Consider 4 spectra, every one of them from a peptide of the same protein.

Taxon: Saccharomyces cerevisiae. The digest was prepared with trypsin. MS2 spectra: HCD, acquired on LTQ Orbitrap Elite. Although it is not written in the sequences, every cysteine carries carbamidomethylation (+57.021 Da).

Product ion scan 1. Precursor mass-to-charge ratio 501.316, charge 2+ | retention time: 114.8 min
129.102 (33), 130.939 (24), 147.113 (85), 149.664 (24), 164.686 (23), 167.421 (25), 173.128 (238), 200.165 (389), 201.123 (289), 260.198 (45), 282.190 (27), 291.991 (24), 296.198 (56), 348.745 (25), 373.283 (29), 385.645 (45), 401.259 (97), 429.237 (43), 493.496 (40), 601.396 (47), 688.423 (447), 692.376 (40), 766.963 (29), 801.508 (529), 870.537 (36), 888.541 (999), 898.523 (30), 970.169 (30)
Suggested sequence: ISISK(succ)LLK (almost certain, 99%)
Annotated peaks:
888.541: y7
801.508: y6
688.423: y5
201.123: b2
173.128: a2
401.259: y6++
147.113: y1
296.198: b3-H2O
601.396: y4
260.198: y2
429.237: int ISK(succ)
870.537: y7-H2O
129.102: y1-H2O
373.283: y3

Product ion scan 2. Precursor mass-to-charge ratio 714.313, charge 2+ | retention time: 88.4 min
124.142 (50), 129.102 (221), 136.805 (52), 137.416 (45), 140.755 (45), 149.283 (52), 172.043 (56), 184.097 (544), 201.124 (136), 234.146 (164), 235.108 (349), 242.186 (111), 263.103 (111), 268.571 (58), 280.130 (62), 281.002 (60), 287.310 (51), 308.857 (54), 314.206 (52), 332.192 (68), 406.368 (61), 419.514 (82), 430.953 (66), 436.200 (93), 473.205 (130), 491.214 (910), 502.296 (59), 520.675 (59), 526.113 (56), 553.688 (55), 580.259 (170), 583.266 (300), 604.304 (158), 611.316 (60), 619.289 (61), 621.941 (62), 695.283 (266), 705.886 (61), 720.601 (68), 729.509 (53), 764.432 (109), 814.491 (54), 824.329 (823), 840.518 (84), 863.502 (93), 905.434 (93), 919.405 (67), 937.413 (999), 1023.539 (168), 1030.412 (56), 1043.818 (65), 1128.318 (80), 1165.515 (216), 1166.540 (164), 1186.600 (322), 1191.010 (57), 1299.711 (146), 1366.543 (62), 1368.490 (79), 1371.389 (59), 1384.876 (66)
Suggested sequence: DFK(succ)LEDSGSDSK (almost certain, 99%)
Annotated peaks:
937.413: y9
491.214: b3
824.329: y8
235.108: a2
583.266: y10++
695.283: y7
129.102: y1-H2O
1165.515: y10
580.259: y6
234.146: y2
604.304: b4
473.205: b3-H2O
263.103: b2
919.405: y9-H2O
Probably mixed in: KLYCVYVAVGQK, 2+, precursor 714.39. Ions: b2 242.186, y3 332.192, y5 502.296, y7 764.432, y8 863.502, y10 1186.600

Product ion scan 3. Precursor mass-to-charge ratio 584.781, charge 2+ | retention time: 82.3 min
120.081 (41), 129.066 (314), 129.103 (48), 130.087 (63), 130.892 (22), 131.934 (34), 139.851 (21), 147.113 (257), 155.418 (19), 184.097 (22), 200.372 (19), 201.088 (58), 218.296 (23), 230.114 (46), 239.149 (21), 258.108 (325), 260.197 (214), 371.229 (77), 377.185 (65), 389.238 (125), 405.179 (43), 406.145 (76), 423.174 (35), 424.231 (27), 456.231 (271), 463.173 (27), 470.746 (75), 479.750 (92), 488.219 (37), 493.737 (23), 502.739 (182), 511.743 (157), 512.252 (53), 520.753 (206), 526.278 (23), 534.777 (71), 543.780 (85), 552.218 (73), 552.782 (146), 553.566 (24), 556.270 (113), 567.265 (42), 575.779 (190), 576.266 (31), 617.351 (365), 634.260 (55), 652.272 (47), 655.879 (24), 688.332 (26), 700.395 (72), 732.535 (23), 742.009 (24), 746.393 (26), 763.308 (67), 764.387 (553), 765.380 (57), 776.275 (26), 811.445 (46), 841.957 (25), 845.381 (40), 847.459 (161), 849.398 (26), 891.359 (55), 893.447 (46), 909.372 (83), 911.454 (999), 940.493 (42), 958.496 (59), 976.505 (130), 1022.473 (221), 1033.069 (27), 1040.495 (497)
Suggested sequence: GAEFM(ox)K(succ)ELK (almost certain, 99%)
Annotated peaks:
911.454: y6
764.387: y5
1040.495: y7
617.351: y4
258.108: b3
129.066: b2
456.231: y6++
147.113: y1
260.197: y2
520.753: y7++
575.779: precursor-H2O++
847.459: y6-CH4SO
511.743: y7-H2O++
552.782: precursor-CH4SO++
976.505: y7-CH4SO
389.238: y3
556.270: y8++
909.372: b7
371.229: y3-H2O
377.185: a4
130.087: y1-NH3
201.088: int AE
891.359: b7-H2O
129.103: y1-H2O
893.447: y6-H2O
230.114: a3
405.179: b4
120.081: Imm-F
576.266: precursor-NH3++
424.231: y6-CH4SO++

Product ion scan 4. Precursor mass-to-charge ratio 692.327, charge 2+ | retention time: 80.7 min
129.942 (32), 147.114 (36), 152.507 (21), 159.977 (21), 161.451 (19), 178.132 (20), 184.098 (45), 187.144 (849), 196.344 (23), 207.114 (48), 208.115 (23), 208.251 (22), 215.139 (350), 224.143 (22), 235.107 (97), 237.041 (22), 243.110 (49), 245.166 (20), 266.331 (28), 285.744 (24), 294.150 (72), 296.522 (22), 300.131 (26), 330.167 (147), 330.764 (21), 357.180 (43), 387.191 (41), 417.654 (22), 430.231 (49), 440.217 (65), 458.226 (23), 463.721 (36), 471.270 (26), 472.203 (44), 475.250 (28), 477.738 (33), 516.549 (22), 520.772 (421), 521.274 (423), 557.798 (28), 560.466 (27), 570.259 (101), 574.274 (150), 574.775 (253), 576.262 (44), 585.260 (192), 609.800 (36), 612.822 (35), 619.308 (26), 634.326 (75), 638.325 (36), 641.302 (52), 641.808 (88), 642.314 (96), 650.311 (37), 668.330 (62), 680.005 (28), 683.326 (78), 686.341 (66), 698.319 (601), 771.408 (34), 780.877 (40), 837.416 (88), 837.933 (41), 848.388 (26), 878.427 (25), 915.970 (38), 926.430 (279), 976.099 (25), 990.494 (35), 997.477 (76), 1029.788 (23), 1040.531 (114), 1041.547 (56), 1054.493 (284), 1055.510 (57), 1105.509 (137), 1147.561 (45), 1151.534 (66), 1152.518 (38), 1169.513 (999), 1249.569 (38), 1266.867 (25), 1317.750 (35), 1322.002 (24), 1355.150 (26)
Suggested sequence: TIDGAK(succ)GAEFM(ox)K (almost certain, 99%)
Annotated peaks:
1169.513: y10
187.144: a2
698.319: y6
215.139: b2
1054.493: y9
926.430: y7
585.260: y10++
330.167: b3
570.259: y4
642.314: y11++ isotope
641.808: y11++
683.326: precursor-H2O++
997.477: y8
634.326: y6-CH4SO
294.150: y2
686.341: b6
440.217: b5-H2O
668.330: b6-H2O
641.302: y5
430.231: a5
576.262: y10-H2O++
472.203: int DGAK(succ)
357.180: int GAK(succ)
387.191: b4
147.114: y1
463.721: y7++
990.494: y9-CH4SO
458.226: b5

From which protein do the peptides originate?
Dihydrolipoyllysine-residue acetyltransferase component of pyruvate dehydrogenase complex, mitochondrial (LAT1, P12695).

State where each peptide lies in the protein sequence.
DFKLEDSGSDSK (121-132), ISISKLLK (283-290), TIDGAKGAEFMK (457-468), GAEFMKELK (463-471).

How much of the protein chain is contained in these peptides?
The peptides include 35 of the 482 residues of the protein (7%).